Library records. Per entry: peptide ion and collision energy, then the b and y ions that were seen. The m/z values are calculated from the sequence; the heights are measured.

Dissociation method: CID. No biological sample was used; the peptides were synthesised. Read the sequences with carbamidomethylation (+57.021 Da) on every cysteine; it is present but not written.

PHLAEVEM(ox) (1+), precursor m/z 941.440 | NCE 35
348.2030 60 b3
394.1642 40 y3
419.2401 90 b4
523.2068 10 y4
548.2827 460 b5
594.2440 60 y5
647.3511 979 b6
707.3280 200 y6
776.3937 999 b7
844.3869 60 y7

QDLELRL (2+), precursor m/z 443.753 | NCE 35
132.1019 20 y1
244.0928 450 b2
288.2030 90 y2
322.2105 20 y5++
357.1768 240 b3
378.2060 370 b6++
401.2871 220 y3
486.2195 100 b4
530.3297 440 y4
599.3035 30 b5
643.4138 999 y5
755.4046 110 b6
758.4407 40 y6

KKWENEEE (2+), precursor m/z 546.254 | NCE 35
257.1972 70 b2
277.1030 90 y2
286.6632 10 b4++
406.1456 30 y3
408.2060 80 b6++
443.2765 180 b3
472.7273 999 b7++
482.2064 280 y7++
520.1885 260 y4
572.3191 280 b4
649.2311 40 y5
686.3621 90 b5
815.4046 330 b6
835.3104 230 y6
944.4472 230 b7
963.4054 190 y7

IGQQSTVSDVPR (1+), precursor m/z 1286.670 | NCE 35
371.2401 999 y3
427.2299 70 b4
486.2671 100 y4
514.2620 40 b5
573.2991 110 y5
615.3097 40 b6
672.3675 150 y6
714.3781 110 b7
773.4152 210 y7
801.4101 20 b8
860.4472 270 y8
916.4371 190 b9
988.5058 160 y9
1015.5055 200 b10
1112.5582 60 b11
1116.5643 220 y10
1173.5858 80 y11